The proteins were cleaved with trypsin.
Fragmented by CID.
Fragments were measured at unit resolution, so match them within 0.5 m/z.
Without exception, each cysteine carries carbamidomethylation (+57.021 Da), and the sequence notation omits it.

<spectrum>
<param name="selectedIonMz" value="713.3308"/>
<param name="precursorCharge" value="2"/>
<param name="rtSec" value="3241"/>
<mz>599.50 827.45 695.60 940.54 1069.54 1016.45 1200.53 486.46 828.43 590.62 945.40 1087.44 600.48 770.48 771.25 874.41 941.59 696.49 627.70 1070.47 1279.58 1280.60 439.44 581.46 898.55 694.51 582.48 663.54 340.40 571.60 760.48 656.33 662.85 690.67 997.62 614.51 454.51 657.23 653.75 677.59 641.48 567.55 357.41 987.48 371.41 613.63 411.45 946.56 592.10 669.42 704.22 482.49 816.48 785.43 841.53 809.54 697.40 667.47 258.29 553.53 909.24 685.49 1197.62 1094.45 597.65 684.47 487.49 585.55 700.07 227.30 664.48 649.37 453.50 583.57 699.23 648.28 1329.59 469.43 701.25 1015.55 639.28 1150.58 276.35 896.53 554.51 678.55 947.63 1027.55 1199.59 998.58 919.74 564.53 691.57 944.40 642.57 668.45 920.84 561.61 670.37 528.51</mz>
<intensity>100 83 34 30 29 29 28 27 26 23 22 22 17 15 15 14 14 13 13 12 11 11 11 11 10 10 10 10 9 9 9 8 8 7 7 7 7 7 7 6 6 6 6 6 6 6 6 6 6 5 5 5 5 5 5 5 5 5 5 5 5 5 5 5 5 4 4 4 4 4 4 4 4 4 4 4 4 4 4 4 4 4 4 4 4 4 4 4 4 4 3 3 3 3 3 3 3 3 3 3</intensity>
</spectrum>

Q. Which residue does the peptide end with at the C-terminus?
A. Lysine [K].

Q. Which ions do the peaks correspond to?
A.
276.35 y2 +EK
439.44 y3 +Y
827.45 y6 +LDC
940.54 y7 +I
1069.54 y8 +E
1197.62 y9 +Q
357.41 b3 +DLQ
486.46 b4 +E
987.48 b8
1150.58 b9 +Y
1279.58 b10 +E
258.29 y2-18
340.40 b3-17
694.51 b6-18
581.46 b5-18 or y4-18
487.49 b4+i
828.43 y6+i
941.59 y7+i
1070.47 y8+i
1280.60 b10+i

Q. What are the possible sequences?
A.
#1 DLQEILDCYEK (confidence 99%)

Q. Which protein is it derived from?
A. Tryptophan--tRNA ligase, cytoplasmic (CHLRE_12g522350v5, A8J5U1), residues 78 to 88.

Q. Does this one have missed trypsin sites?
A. The peptide contains none.

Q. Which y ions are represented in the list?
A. y2, y3, y6, y7, y8 and y9.

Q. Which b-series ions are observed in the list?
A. b3, b4, b8, b9 and b10.